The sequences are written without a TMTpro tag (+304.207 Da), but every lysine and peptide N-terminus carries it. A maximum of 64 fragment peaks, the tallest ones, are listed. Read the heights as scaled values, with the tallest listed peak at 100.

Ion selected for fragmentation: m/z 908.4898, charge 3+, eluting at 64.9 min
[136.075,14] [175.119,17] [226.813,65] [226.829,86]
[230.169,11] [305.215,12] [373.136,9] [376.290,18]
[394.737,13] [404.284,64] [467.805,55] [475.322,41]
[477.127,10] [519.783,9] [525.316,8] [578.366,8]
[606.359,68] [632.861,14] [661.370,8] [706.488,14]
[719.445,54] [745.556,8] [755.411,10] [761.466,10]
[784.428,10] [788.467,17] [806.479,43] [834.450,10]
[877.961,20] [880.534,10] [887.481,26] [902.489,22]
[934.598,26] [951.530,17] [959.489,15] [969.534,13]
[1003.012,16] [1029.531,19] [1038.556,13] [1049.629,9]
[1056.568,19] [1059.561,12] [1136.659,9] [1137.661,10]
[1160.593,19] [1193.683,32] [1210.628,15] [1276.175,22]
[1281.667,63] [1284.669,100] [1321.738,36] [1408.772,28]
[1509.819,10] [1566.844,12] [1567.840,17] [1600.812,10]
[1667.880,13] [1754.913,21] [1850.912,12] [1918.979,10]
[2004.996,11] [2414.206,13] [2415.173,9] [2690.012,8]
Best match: VAMLSYSTGTSGAGSDVEKVR, 99%
Theoretical neutral mass: 2722.4457 Da; Precursor error: +0.7 ppm; Matched intensity: 61%; Cleavages seen: 18 of 20; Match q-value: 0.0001; Precursor neutral mass: 2722.448 Da
Fragment matches:
[136.075,14][imm Y] [175.119,17][y1] [226.813,65][none] [226.829,86][none]
[230.169,11][none] [305.215,12][whole tag] [373.136,9][none] [376.290,18][a1]
[394.737,13][none] [404.284,64][b1] [467.805,55][y5(2+)] [475.322,41][b2]
[477.127,10][none] [519.783,9][none] [525.316,8][y6(2+)] [578.366,8][a3]
[606.359,68][b3] [632.861,14][y9(2+)] [661.370,8][y10(2+)] [706.488,14][y3]
[719.445,54][b4] [745.556,8][none] [755.411,10][y12(2+)] [761.466,10][none]
[784.428,10][none] [788.467,17][b5-H2O] [806.479,43][b5] [834.450,10][y14(2+)]
[877.961,20][y15(2+)] [880.534,10][none] [887.481,26][none] [902.489,22][precursor-H2O(3+)]
[934.598,26][y5] [951.530,17][b6-H2O] [959.489,15][y16(2+)] [969.534,13][b6]
[1003.012,16][y17(2+)] [1029.531,19][none] [1038.556,13][b7-H2O] [1049.629,9][y6]
[1056.568,19][b7] [1059.561,12][y18(2+)] [1136.659,9][y7] [1137.661,10][y7 isotope]
[1160.593,19][y20(2+)] [1193.683,32][y8] [1210.628,15][none] [1276.175,22][none]
[1281.667,63][none] [1284.669,100][none] [1321.738,36][y10] [1408.772,28][y11]
[1509.819,10][y12] [1566.844,12][y13] [1567.840,17][y13 isotope] [1600.812,10][none]
[1667.880,13][y14] [1754.913,21][y15] [1850.912,12][none] [1918.979,10][none]
[2004.996,11][y17] [2414.206,13][none] [2415.173,9][none] [2690.012,8][none]

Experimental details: The protease here was trypsin. What were the spectra measured on? Orbitrap Fusion Lumos.